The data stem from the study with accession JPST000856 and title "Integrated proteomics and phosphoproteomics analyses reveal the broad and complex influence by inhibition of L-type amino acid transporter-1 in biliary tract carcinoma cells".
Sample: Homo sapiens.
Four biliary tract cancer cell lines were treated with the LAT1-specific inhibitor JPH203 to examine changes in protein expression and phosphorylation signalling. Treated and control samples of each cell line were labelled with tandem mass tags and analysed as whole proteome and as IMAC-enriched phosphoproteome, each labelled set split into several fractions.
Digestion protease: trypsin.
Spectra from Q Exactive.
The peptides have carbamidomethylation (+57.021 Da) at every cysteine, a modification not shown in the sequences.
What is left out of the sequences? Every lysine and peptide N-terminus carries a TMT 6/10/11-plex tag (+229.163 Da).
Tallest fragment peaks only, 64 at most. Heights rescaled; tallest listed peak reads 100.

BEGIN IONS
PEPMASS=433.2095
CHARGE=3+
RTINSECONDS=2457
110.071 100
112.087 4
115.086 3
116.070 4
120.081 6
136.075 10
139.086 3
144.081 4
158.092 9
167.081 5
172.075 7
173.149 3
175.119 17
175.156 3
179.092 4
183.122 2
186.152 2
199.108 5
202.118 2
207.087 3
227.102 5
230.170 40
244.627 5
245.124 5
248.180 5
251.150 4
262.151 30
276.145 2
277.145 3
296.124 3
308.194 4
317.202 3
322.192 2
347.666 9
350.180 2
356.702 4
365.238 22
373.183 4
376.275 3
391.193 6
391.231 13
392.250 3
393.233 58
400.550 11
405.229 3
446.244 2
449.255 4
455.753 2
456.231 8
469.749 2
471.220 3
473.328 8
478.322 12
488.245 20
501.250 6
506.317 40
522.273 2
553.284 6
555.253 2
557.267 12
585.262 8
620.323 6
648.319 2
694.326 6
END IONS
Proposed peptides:
#1 YLHS[Phospho]PESR, very high
Precursor error: +0.0 ppm | Backbone bonds with an ion: 7 of 7 | Protein match: Histone acetyltransferase KAT6B (KAT6B, Q8WYB5) | Residues: 1045-1052 | Neutral mass: 1296.607 Da | Order not fixed by the main ion series: none
Fragment assignments: 110.071 is immonium H | 393.233 is b1 | 506.317 is b2 | 230.170 is intact tag | 262.151 is y2 | 365.238 is a1 | 488.245 is y4 | 175.119 is y1 | 478.322 is a2 | 557.267 is y5-98 | 400.550 is p-98^3 | 136.075 is immonium Y | 158.092 is y1-17 | 347.666 is y6-98^2 | 694.326 is y6-98 | 391.193 is y3 | 199.108 is PE-28 internal | 245.124 is y2-17 | 244.627 is y4^2 | 227.102 is PE internal | 112.087 is immonium R-17 | 356.702 is b4-98^2 | 251.150 is LH internal | 373.183 is y3-18 | 405.229 is b5-98^2 | 471.220 is y4-17 | 322.192 is b3^2 | 469.749 is b6-98^2